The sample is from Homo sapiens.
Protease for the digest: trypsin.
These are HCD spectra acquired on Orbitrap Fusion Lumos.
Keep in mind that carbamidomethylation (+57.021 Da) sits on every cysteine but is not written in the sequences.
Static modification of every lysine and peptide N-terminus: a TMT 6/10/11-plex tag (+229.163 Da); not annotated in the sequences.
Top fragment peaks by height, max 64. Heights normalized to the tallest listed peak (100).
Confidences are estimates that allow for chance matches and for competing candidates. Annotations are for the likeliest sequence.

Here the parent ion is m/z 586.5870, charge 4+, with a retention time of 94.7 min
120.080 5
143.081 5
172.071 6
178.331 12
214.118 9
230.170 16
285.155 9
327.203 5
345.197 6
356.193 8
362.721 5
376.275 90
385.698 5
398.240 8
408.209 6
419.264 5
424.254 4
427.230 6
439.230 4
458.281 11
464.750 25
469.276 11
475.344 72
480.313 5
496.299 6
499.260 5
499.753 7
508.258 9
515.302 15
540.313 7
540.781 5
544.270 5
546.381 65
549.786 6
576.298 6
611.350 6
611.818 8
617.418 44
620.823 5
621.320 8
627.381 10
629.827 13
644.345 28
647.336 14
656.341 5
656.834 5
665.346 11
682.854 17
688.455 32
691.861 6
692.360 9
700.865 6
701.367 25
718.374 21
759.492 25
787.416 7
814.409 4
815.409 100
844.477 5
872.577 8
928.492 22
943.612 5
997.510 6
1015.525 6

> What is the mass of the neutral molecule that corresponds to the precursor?
2342.319 Da. Working: subtract the proton mass 1.00728 from the m/z, then multiply by 4.

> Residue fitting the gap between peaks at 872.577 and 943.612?
The spacing of 71.035 matches alanine (A), whose residue mass is 71.037.

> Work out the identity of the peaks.
143.08 int(AA); 172.07 int(GN); 214.12 int(AAA); 230.17 cleaved tag; 285.16 int(GNL); 327.20 int(AAAL); 345.20 b1; 376.28 y1; 458.28 b2; 475.34 y2; 515.30 b3; 546.38 y3; 617.42 y4; 644.35 b4; 688.46 y5; 701.37 b5; 759.49 y6; 787.42 a6; 815.41 b6; 872.58 y7; 928.49 b7; 943.61 y8; 997.51 b8-H2O; 1015.53 b8

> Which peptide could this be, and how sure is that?
DIGEGNLSTAAAAALAAAAVK
Reliability: almost certain

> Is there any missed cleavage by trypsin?
The peptide contains none.